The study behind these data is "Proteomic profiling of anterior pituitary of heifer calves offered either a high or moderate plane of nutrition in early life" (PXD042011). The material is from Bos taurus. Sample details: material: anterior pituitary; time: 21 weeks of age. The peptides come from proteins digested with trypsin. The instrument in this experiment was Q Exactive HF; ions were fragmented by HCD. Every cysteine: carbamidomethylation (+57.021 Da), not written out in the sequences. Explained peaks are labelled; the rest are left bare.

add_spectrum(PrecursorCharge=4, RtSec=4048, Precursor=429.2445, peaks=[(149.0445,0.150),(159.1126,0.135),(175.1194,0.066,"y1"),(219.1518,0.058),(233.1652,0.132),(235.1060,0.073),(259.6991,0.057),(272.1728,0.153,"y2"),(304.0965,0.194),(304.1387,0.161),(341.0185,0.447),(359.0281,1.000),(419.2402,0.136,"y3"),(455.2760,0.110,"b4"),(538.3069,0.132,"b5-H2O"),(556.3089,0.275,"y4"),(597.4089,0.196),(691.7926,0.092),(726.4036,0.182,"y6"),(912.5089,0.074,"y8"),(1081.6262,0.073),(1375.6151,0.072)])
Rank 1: QRGITVFSVGIHFPR
Match probability: 99%
Modified residues: none
Theoretical neutral mass: 1712.9475 Da
Precursor mass error: +0.8 ppm
Backbone bonds with an ion: 7 of 14
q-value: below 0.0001
Protein match: von Willebrand factor A domain-containing protein 2 (VWA2, A0AAA9SUQ2)
Position in protein: 175-189